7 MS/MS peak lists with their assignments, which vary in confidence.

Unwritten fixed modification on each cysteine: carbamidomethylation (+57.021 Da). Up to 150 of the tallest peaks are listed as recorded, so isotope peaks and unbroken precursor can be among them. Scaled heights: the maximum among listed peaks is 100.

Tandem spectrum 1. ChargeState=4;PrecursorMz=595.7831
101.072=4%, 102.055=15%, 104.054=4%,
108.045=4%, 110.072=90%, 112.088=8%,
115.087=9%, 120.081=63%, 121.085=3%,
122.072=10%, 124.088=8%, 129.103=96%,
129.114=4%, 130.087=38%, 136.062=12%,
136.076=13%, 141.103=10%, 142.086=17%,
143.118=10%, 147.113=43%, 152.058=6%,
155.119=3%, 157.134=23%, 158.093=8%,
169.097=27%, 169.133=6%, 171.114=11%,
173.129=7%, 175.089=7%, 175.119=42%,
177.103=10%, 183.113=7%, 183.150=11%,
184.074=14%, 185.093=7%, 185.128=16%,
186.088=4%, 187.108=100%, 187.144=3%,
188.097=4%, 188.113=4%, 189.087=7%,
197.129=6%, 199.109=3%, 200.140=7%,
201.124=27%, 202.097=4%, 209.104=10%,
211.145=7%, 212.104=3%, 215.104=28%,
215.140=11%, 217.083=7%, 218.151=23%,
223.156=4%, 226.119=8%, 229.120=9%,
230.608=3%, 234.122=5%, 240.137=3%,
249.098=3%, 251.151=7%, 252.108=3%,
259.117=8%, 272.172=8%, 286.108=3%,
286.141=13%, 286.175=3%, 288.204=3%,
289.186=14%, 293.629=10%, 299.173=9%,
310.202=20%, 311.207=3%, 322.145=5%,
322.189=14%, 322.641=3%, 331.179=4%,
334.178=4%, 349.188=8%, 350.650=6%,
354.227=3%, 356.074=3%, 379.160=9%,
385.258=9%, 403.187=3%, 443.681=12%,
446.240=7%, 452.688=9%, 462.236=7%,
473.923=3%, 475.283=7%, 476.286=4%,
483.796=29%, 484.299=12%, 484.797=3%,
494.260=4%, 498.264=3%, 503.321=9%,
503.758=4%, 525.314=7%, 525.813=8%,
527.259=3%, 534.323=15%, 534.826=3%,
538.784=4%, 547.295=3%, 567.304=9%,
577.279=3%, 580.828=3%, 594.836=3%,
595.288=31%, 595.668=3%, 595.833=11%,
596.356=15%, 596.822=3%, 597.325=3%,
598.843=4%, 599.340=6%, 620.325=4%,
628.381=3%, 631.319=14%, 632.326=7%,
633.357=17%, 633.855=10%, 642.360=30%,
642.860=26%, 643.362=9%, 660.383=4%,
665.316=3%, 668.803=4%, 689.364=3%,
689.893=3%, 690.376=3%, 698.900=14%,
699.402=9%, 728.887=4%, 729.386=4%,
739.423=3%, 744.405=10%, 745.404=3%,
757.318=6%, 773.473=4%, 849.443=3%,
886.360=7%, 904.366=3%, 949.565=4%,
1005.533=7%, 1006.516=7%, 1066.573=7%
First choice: HAGHGGS[+79.9663]GGGEISETPLSQRPLR
Match confidence: 99%
Formula: C95H155N34O36P; Explained intensity: 30%; Bonds covered: 13 of 22; Order taken from the database: H1-A2, G3-H4, S7-G8, G9-E11, P16-R20
Ions assigned: 101.072 = imm Q, 102.055 = imm E, 110.072 = imm H, 112.088 = imm R-NH3, 129.114 = imm R, 158.093 = y1-NH3, 175.119 = y1, 202.097 = b4²⁺, 209.104 = b2, 230.608 = b5²⁺, 252.108 = GHG internal, 259.117 = b6²⁺, 288.204 = y2, 293.629 = b7-H3PO4²⁺, 350.650 = b9-H3PO4²⁺, 379.160 = b10-H3PO4²⁺, 385.258 = y3, 403.187 = b4, 443.681 = b11-H3PO4²⁺, 475.283 = y8-NH3²⁺, 483.796 = y8²⁺, 484.299 = y8²⁺ isotope, 484.797 = y8²⁺ 2nd isotope, 525.314 = y9-H2O²⁺, 525.813 = y9-NH3²⁺, 534.323 = y9²⁺, 534.826 = y9²⁺ isotope, 547.295 = y15³⁺, 598.843 = y10²⁺, 633.357 = y11-H2O²⁺, 633.855 = y11-H2O²⁺ isotope, 642.360 = y11²⁺, 642.860 = y11²⁺ isotope, 643.362 = y11²⁺ 2nd isotope, 689.893 = y12-H2O²⁺, 698.900 = y12²⁺, 699.402 = y12²⁺ isotope, 739.423 = y6-NH3, 757.318 = b10-H3PO4, 886.360 = b11-H3PO4, 949.565 = y8-NH3

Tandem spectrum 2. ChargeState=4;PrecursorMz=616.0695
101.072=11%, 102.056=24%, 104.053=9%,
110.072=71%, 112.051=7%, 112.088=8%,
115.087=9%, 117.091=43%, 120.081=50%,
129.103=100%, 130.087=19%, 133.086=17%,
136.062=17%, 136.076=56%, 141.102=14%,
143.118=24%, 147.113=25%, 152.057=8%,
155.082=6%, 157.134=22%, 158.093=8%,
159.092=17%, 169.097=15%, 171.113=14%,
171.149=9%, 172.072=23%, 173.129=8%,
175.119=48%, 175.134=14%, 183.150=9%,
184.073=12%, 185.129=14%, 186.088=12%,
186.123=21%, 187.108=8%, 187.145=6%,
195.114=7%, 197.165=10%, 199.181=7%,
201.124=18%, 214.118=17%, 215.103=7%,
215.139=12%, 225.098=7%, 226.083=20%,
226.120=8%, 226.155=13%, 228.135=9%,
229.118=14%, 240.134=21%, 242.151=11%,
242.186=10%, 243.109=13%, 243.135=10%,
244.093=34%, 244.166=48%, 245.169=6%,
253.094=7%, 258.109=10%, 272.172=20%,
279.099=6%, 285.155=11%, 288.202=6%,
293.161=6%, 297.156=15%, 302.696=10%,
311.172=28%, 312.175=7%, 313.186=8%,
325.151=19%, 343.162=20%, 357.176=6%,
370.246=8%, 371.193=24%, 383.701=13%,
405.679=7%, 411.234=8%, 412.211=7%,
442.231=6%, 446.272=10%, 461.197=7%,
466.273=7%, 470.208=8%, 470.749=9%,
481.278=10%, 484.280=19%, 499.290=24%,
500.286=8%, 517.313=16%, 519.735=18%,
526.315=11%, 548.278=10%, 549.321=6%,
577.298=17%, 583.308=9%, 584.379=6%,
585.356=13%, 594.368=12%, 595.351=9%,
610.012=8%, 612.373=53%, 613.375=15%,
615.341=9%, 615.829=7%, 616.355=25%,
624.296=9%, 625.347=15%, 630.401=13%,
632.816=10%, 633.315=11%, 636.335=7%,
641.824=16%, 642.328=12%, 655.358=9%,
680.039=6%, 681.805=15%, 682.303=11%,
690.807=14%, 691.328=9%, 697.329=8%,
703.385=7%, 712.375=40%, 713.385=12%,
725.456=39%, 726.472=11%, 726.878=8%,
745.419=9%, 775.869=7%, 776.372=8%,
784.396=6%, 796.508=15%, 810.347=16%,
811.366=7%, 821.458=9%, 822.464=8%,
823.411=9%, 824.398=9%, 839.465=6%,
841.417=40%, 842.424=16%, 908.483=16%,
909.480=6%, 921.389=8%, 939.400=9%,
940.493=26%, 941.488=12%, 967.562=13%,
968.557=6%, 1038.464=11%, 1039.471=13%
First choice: KLQELLANGIENVVEGEGRS[+79.9663]PK picked at isotope +1
Match confidence: 99%
Formula: C102H175N30O38P; Explained intensity: 48%; Bonds covered: 15 of 21; Order taken from the database: K1-L2, E11-V13, G16-E17, G18-S20
Ions assigned: 101.072 = imm Q, 102.056 = imm E, 112.088 = imm R-NH3, 129.103 = y1-H2O, 130.087 = y1-NH3, 147.113 = y1, 226.083 = GEG-H2O internal, 226.155 = y2-H2O, 242.186 = b2, 243.109 = ANG internal, 244.093 = GEG internal, 244.166 = y2, 245.169 = y2 isotope, 285.155 = NGI internal, 313.186 = y3-H3PO4, 325.151 = ENV-H2O internal, 343.162 = ENV internal, 357.176 = IEN internal, 370.246 = b3, 371.193 = LQE internal, 405.679 = y7²⁺, 442.231 = ENVV internal, 461.197 = y8-H2O²⁺, 470.208 = y8²⁺, 470.749 = y9-H3PO4²⁺, 481.278 = b4-H2O, 484.280 = b9²⁺, 499.290 = b4, 500.286 = b4 isotope, 519.735 = y9²⁺, 526.315 = y5-H3PO4, 577.298 = y11-H3PO4²⁺, 584.379 = a5, 594.368 = b5-H2O, 595.351 = b5-NH3, 612.373 = b5, 613.375 = b5 isotope, 624.296 = y5, 641.824 = y12-H3PO4²⁺, 642.328 = y12-H3PO4²⁺ isotope, 655.358 = y6-H3PO4, 681.805 = y12-H2O²⁺, 682.303 = y12-H2O²⁺ isotope, 690.807 = y12²⁺, 703.385 = b13-NH3²⁺, 712.375 = y7-H3PO4, 713.385 = y7-H3PO4 isotope, 725.456 = b6, 726.472 = b6 isotope, 726.878 = y14-H3PO4²⁺, 775.869 = y14²⁺, 776.372 = y14²⁺ isotope, 796.508 = b7, 810.347 = y7, 841.417 = y8-H3PO4, 842.424 = y8-H3PO4 isotope, 921.389 = y8-H2O, 939.400 = y8, 940.493 = y9-H3PO4, 941.488 = y9-H3PO4 isotope, 967.562 = b9, 968.557 = b9 isotope, 1038.464 = y9, 1039.471 = y9 isotope

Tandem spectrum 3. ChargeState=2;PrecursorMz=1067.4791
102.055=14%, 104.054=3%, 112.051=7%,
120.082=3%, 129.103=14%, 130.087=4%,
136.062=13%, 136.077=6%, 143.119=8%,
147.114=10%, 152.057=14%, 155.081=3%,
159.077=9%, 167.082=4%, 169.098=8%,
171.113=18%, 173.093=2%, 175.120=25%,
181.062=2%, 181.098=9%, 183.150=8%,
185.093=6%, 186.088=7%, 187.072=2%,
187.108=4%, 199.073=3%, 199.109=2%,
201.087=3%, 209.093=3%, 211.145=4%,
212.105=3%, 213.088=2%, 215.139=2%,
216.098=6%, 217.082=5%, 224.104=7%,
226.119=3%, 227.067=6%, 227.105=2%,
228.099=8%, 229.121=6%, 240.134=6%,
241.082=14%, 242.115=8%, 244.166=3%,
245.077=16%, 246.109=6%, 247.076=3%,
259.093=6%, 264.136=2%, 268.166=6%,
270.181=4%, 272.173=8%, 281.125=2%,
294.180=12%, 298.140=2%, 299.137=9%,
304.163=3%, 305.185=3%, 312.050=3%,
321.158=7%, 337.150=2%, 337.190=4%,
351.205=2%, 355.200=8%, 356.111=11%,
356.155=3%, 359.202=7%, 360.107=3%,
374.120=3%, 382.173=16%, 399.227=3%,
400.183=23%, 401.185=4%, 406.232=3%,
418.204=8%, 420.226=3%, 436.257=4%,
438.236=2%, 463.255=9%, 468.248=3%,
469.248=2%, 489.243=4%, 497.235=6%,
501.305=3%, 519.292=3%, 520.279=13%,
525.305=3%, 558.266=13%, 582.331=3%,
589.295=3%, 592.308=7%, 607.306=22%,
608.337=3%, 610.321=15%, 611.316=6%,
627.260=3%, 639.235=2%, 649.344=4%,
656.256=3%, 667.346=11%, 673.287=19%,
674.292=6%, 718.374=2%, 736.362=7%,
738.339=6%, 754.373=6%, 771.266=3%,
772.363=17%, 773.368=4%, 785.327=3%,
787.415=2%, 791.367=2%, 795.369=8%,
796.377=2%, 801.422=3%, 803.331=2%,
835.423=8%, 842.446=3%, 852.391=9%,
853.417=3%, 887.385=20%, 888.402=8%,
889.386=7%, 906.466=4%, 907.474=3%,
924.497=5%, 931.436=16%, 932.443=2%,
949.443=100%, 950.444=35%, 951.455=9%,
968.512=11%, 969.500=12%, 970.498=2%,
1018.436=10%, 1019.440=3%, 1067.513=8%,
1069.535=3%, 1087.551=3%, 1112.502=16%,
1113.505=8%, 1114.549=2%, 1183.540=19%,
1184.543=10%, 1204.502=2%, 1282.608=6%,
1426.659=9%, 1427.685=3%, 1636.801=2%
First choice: TGSAT[+79.9663]PLGSVAYPGGMSGGTGTK
Match confidence: 95%
Formula: C86H141N24O35PS; Explained intensity: 49%; Bonds covered: 16 of 22; Order taken from the database: T1-G2, A4-T5, P6-L7, G8-V10, G21-T22
Ions assigned: 104.054 = imm M, 129.103 = y1-H2O, 130.087 = y1-NH3, 136.077 = imm Y, 143.119 = LG-CO internal, 147.114 = y1, 155.081 = PG internal, 159.077 = b2, 169.098 = SV-H2O internal, 171.113 = LG internal, 183.150 = PL-CO internal, 187.108 = SV internal, 211.145 = PL internal, 212.105 = PGG internal, 216.098 = GSA internal, 228.099 = b3-H2O, 246.109 = b3, 268.166 = PLG internal, 299.137 = b4-H2O, 305.185 = y3, 355.200 = PLGS internal, 400.183 = b5-H3PO4, 401.185 = b5-H3PO4 isotope, 406.232 = y4, 463.255 = y5, 497.235 = b6-H3PO4, 520.279 = y6, 525.305 = PLGSVA internal, 589.295 = y7-H2O, 607.306 = y7, 610.321 = b7-H3PO4, 611.316 = b7-H3PO4 isotope, 667.346 = b8-H3PO4, 738.339 = y8, 754.373 = b9-H3PO4, 795.369 = y9, 796.377 = y9 isotope, 852.391 = y10, 924.497 = b11-H3PO4, 931.436 = y11-H2O, 932.443 = y11-H2O isotope, 949.443 = y11, 950.444 = y11 isotope, 951.455 = y11 2nd isotope, 1087.551 = b12-H3PO4, 1112.502 = y12, 1113.505 = y12 isotope, 1183.540 = y13, 1184.543 = y13 isotope, 1426.659 = y16, 1427.685 = y16 isotope, 1636.801 = y18

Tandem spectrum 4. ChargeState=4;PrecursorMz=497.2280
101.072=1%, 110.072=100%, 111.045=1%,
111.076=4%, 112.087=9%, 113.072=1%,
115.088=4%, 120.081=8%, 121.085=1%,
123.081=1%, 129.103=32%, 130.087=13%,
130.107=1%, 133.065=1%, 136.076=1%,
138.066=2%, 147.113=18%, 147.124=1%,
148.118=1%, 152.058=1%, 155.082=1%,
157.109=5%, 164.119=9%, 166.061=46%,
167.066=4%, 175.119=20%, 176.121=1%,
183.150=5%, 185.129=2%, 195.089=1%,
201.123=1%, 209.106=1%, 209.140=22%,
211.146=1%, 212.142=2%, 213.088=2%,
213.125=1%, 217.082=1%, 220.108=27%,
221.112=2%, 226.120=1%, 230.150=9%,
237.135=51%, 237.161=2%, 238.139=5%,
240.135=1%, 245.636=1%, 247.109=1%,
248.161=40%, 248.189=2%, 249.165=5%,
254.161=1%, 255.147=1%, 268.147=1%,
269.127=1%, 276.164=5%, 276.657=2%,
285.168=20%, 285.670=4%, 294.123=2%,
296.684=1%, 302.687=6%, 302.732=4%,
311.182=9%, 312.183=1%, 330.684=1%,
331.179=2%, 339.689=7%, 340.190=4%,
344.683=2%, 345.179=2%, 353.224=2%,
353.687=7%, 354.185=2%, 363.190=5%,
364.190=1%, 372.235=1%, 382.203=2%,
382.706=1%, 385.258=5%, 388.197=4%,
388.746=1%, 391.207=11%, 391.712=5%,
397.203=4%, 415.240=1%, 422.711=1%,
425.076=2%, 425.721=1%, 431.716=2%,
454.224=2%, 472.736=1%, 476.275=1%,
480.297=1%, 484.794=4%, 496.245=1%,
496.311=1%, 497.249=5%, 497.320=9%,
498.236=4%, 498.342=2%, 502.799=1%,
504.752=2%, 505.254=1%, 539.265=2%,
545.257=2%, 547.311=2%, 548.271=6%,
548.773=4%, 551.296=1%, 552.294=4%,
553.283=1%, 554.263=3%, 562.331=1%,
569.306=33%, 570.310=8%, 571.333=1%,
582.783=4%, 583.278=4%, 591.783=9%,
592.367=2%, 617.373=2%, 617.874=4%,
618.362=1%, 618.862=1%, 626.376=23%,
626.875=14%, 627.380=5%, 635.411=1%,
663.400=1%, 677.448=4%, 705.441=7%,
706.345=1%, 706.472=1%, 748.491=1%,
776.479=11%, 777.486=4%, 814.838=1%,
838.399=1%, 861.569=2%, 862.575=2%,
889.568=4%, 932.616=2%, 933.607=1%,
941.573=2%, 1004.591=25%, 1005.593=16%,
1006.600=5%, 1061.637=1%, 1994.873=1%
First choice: RPLSDHSSTGS[+79.9663]PDHTRR
Match confidence: 90%
Formula: C76H125N30O31P; Explained intensity: 40%; Bonds covered: 7 of 16; Order taken from the database: R1-P2, L3-D5, S8-S11, P12-D13, H14-R16
Ions assigned: 110.072 = imm H, 111.076 = imm H isotope, 112.087 = imm R-NH3, 157.109 = y1-H2O, 175.119 = y1, 176.121 = y1 isotope, 183.150 = PL-CO internal, 201.123 = LS internal, 211.146 = PL internal, 213.088 = PD internal, 237.135 = b2-NH3, 238.139 = b2-NH3 isotope, 254.161 = b2, 276.164 = y4-H2O²⁺, 276.657 = y4-NH3²⁺, 285.168 = y4²⁺, 285.670 = y4²⁺ isotope, 344.683 = b6-H2O²⁺, 353.687 = b6²⁺, 354.185 = b6²⁺ isotope, 382.203 = y6-H2O²⁺, 382.706 = y6-H2O²⁺ isotope, 388.197 = b7-H2O²⁺, 391.207 = y6²⁺, 391.712 = y6²⁺ isotope, 397.203 = b7²⁺, 415.240 = y3-NH3, 425.721 = y7-H3PO4²⁺, 431.716 = b8-H2O²⁺, 454.224 = y8-H3PO4²⁺, 472.736 = parent-H3PO4⁴⁺, 504.752 = y9-H3PO4²⁺, 505.254 = y9-H3PO4²⁺ isotope, 548.271 = y10-H3PO4²⁺, 548.773 = y10-H3PO4²⁺ isotope, 551.296 = b5-H2O, 554.263 = b11-H3PO4²⁺, 569.306 = b5, 570.310 = b5 isotope, 591.783 = y11-H3PO4²⁺

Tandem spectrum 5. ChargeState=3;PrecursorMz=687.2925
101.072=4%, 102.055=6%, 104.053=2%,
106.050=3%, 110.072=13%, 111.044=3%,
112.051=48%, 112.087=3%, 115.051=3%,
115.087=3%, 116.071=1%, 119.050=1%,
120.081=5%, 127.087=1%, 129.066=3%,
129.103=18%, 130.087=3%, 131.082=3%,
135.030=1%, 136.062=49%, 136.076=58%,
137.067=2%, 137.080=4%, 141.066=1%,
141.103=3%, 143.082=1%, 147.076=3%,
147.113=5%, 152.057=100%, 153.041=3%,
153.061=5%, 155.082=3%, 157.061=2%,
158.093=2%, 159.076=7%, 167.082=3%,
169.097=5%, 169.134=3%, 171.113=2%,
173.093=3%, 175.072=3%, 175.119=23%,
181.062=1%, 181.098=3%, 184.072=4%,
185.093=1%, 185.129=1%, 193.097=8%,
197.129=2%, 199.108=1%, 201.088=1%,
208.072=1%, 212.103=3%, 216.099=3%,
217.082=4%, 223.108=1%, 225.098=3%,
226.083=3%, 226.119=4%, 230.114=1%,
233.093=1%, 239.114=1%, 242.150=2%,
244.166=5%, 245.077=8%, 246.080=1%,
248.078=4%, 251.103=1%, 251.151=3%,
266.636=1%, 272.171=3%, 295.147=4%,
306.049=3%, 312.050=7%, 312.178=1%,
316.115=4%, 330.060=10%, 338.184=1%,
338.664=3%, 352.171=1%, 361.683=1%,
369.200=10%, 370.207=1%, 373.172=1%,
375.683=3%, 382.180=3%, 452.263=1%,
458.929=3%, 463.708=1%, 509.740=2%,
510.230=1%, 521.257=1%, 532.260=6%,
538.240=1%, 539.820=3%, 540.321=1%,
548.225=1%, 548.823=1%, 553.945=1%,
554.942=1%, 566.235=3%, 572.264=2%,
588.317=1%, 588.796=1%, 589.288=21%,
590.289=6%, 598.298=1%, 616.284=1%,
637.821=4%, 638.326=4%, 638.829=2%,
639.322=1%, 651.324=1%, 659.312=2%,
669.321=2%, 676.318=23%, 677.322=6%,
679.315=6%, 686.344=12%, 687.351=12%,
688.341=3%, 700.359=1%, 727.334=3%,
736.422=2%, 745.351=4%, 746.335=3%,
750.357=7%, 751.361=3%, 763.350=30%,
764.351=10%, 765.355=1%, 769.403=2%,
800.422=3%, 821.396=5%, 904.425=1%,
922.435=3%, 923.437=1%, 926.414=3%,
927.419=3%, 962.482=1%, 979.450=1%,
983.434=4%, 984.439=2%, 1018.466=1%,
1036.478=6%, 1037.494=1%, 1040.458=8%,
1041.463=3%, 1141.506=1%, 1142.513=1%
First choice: GGS[+79.9663]SASHLAATGGYSSGYGHR
Match confidence: 35%
Next best: GGSSAS[+79.9663]HLAATGGYSSGYGHR (35%); GGSS[+79.9663]ASHLAATGGYSSGYGHR (30%)
These differ only in where the modification sits.
Ions assigned for the first candidate: 110.072 = imm H, 112.087 = imm R-NH3, 115.051 = b2, 136.076 = imm Y, 137.080 = imm Y isotope, 158.093 = y1-NH3, 175.119 = y1, 184.072 = b3-H3PO4, 212.103 = ATG-H2O internal, 216.099 = TGG internal, 230.114 = ATG internal, 266.636 = y4²⁺, 295.147 = y5²⁺, 312.178 = y2, 338.184 = SHL internal, 338.664 = y6²⁺, 352.171 = y3-NH3, 369.200 = y3, 370.207 = y3 isotope, 373.172 = y7-H2O²⁺, 375.683 = b9-H3PO4²⁺, 382.180 = y7²⁺, 463.708 = y8²⁺, 532.260 = y4, 566.235 = b7-H3PO4, 572.264 = y5-NH3, 589.288 = y5, 590.289 = y5 isotope, 676.318 = y6, 677.322 = y6 isotope, 679.315 = b8-H3PO4, 750.357 = b9-H3PO4, 751.361 = b9-H3PO4 isotope, 763.350 = y7, 764.351 = y7 isotope, 765.355 = y7 2nd isotope, 821.396 = b10-H3PO4, 922.435 = b11-H3PO4, 923.437 = b11-H3PO4 isotope, 926.414 = y8, 927.419 = y8 isotope, 983.434 = y9, 984.439 = y9 isotope, 1036.478 = b13-H3PO4, 1037.494 = b13-H3PO4 isotope, 1040.458 = y10, 1041.463 = y10 isotope, 1141.506 = y11, 1142.513 = y11 isotope

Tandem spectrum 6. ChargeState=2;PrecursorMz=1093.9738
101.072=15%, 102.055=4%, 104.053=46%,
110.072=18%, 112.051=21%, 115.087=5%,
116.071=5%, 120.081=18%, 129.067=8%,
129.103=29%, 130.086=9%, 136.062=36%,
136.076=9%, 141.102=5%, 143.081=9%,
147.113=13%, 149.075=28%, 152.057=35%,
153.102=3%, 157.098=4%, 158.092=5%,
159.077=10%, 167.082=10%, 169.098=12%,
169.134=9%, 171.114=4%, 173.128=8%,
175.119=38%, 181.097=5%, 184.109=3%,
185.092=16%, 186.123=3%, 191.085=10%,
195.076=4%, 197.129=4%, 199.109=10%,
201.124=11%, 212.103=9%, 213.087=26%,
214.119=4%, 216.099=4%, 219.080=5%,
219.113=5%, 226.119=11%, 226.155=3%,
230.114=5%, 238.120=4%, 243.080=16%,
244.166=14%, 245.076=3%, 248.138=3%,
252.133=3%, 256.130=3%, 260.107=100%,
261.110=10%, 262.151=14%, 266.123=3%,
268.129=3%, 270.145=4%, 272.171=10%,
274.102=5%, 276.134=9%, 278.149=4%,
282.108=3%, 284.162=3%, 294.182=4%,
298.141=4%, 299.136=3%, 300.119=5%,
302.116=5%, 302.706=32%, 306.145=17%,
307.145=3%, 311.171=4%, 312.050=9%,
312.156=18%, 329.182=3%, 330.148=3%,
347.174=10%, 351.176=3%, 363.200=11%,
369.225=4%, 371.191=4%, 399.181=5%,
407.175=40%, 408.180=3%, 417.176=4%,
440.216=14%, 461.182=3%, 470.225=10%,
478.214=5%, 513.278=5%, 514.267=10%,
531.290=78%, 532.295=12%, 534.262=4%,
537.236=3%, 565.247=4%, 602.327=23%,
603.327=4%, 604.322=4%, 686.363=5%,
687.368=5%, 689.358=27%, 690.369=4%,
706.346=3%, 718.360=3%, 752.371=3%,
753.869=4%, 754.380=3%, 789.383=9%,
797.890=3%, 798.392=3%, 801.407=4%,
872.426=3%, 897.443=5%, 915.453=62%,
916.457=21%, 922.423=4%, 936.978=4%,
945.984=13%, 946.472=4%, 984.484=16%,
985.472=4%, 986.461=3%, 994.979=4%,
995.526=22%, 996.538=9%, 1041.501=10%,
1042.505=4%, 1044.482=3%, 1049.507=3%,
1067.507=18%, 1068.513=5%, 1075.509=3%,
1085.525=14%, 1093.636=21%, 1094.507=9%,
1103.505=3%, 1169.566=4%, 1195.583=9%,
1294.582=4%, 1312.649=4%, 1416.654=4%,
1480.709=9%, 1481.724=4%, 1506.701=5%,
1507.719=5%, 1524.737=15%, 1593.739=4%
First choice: MQFASPDVQTS[+79.9663]PESAPATSR
Match confidence: 95%
Formula: C88H140N25O36PS; Explained intensity: 54%; Bonds covered: 11 of 19; Order taken from the database: M1-Q2, P6-S11, P12-E13, P16-A17
Ions assigned: 101.072 = imm Q, 102.055 = imm E, 104.053 = imm M, 120.081 = imm F, 141.102 = AP-CO internal, 157.098 = SP-CO internal, 158.092 = y1-NH3, 159.077 = AS internal, 167.082 = SP-H2O internal, 169.098 = AP internal, 175.119 = y1, 185.092 = SP internal, 212.103 = QT-H2O internal, 213.087 = PD internal, 219.113 = FA internal, 230.114 = QT internal, 238.120 = ASP-H2O internal, 243.080 = b2-NH3, 248.138 = QF-CO internal, 252.133 = PAT-H2O internal, 256.130 = ASP internal, 260.107 = b2, 261.110 = b2 isotope, 262.151 = y2, 270.145 = PAT internal, 276.134 = QF internal, 282.108 = SPD-H2O internal, 300.119 = SPD internal, 306.145 = FAS internal, 307.145 = FAS internal isotope, 311.171 = VQT-H2O internal, 312.156 = PDV internal, 329.182 = VQT internal, 347.174 = QFA internal, 363.200 = y3, 407.175 = b3, 408.180 = b3 isotope, 440.216 = PDVQ internal, 461.182 = b4-NH3, 478.214 = b4, 513.278 = y5-H2O, 514.267 = y5-NH3, 531.290 = y5, 532.295 = y5 isotope, 565.247 = b5, 602.327 = y6, 603.327 = y6 isotope, 689.358 = y7, 690.369 = y7 isotope, 897.443 = y9-H2O, 915.453 = y9, 916.457 = y9 isotope, 984.484 = y10-H3PO4, 985.472 = y10-H3PO4 isotope, 986.461 = y10-H3PO4 2nd isotope, 1085.525 = y11-H3PO4, 1312.649 = y13-H3PO4, 1524.737 = y15-H3PO4

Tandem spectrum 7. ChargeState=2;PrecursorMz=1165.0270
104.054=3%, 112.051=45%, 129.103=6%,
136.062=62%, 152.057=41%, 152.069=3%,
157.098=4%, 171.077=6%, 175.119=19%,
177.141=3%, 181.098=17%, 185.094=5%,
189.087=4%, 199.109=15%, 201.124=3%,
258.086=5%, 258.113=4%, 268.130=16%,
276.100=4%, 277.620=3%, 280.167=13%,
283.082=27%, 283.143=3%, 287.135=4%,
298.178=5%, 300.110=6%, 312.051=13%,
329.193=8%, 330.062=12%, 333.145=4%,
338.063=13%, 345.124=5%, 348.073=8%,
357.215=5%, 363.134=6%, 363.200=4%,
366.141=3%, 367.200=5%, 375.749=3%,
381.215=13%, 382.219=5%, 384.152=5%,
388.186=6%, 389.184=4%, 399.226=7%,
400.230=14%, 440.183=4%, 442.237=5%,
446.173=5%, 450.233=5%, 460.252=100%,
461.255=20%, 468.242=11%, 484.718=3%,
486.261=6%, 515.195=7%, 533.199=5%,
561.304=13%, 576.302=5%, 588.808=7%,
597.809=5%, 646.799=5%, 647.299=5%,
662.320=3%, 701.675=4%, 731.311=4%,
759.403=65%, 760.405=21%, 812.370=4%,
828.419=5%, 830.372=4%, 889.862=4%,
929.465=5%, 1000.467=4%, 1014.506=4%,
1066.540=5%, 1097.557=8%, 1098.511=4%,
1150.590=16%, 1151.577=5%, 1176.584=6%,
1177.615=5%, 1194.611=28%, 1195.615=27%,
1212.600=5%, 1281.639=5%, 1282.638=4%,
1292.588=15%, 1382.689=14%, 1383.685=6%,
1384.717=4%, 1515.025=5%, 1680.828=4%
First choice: no confident match

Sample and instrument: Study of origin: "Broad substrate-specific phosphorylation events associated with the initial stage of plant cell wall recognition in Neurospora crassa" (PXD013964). The sample was prepared from Neurospora crassa. The experiment used Q Exactive as its mass spectrometer.